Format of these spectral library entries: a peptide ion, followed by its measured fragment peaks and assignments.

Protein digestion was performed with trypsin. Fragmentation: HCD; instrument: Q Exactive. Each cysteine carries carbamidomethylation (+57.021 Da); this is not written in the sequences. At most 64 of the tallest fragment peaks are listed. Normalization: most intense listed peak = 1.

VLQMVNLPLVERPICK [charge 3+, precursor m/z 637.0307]
MZ 120.081 INT 0.484
MZ 129.102 INT 0.489 y1-H2O
MZ 130.086 INT 0.151 y1-NH3
MZ 136.076 INT 0.339
MZ 141.102 INT 0.079
MZ 143.118 INT 0.089
MZ 147.113 INT 0.211 y1
MZ 167.082 INT 0.147
MZ 169.098 INT 0.103
MZ 169.134 INT 0.167
MZ 173.128 INT 0.073
MZ 175.119 INT 0.159
MZ 183.113 INT 0.143
MZ 183.149 INT 0.208
MZ 184.108 INT 0.106
MZ 185.093 INT 0.098
MZ 185.165 INT 1.000 a2
MZ 186.124 INT 0.076
MZ 197.129 INT 0.094
MZ 200.140 INT 0.195
MZ 201.124 INT 0.119
MZ 203.121 INT 0.138
MZ 204.135 INT 0.094
MZ 211.144 INT 0.168
MZ 213.088 INT 0.067
MZ 213.160 INT 0.374 b2
MZ 214.119 INT 0.287
MZ 228.135 INT 0.064
MZ 229.117 INT 0.074
MZ 231.116 INT 0.119
MZ 232.112 INT 0.074
MZ 242.096 INT 0.071
MZ 242.150 INT 0.146
MZ 244.094 INT 0.067
MZ 246.156 INT 0.221
MZ 260.107 INT 0.089
MZ 307.144 INT 0.129 y2
MZ 311.172 INT 0.074
MZ 325.187 INT 0.068 internal-NLP
MZ 328.188 INT 0.149
MZ 341.220 INT 0.135 b3
MZ 342.146 INT 0.070
MZ 345.159 INT 0.234 internal-MVN
MZ 359.173 INT 0.066 internal-QMV
MZ 455.207 INT 0.068
MZ 517.282 INT 0.092 y4
MZ 556.320 INT 0.310 y9^2+
MZ 595.359 INT 0.066 internal-PLVER
MZ 673.384 INT 0.091 y5
MZ 733.364 INT 0.064
MZ 770.487 INT 0.073
MZ 802.428 INT 0.134 y6
MZ 832.431 INT 0.061
MZ 871.542 INT 0.106
MZ 901.494 INT 0.240 y7
MZ 983.534 INT 0.196
MZ 985.623 INT 0.068
MZ 1014.578 INT 0.158 y8
MZ 1059.552 INT 0.067
MZ 1060.548 INT 0.151
MZ 1094.612 INT 0.068 y9-NH3
MZ 1111.631 INT 0.874 y9
MZ 1228.708 INT 0.084
MZ 1338.753 INT 0.096 y11
Estimated probability: 99%